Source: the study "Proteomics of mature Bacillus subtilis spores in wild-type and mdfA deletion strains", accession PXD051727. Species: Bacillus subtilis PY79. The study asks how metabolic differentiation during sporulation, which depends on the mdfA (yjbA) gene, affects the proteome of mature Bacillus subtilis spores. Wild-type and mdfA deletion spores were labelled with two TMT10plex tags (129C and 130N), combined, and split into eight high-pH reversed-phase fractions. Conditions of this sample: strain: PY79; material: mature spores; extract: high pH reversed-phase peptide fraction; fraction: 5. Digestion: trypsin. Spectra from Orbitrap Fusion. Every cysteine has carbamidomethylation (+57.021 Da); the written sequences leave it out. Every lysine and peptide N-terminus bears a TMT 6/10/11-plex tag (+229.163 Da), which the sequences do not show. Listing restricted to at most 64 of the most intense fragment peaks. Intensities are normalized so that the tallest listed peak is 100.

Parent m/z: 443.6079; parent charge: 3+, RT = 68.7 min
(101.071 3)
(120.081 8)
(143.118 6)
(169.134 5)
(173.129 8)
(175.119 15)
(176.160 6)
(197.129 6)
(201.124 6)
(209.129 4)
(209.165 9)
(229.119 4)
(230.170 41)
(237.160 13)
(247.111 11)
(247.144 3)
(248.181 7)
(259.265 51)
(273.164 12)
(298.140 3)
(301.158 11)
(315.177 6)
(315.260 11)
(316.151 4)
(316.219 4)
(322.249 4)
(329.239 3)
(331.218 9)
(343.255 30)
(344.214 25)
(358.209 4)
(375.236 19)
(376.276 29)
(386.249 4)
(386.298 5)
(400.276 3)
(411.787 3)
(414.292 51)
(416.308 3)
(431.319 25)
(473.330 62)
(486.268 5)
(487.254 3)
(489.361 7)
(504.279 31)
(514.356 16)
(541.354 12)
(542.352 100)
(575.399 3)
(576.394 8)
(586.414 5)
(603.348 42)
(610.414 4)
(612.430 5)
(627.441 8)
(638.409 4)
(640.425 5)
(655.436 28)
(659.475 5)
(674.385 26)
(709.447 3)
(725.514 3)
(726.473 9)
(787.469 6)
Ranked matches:
#1 LAQLAVESIR [very high, 99%]
Mods: only the fixed ones
Chemical formula: C56[13C]4H106N15[15N]O17
Calculated monoisotopic mass: 1327.8026 Da
Error: -0.6 ppm
Share of listed intensity explained: 56%
Bond coverage: 8 of 9
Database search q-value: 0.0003
Protein match: NH(3)-dependent NAD(+) synthetase (nadE, P08164)
Residues: 58-67
Organism: Bacillus subtilis
Neutral mass: 1327.802 Da
Marked peaks: b3 = 542.352; b2 = 414.292; y5 = 603.348; cleaved tag = 230.170; y4 = 504.279; b1 = 343.255; b4 = 655.436; y6 = 674.385; y3 = 375.236; a3 = 514.356; y1 = 175.119; a1 = 315.260; b5 = 726.473; int SI-CO = 173.129; a4 = 627.441; int SI = 201.124; y7 = 787.469; y4-H2O = 486.268; a2 = 386.298; b4-NH3 = 638.409; int VE = 229.119; y3-NH3 = 358.209; int VES = 316.151; b5-NH3 = 709.447; immonium Q = 101.071; int VES-H2O = 298.140; y4-NH3 = 487.254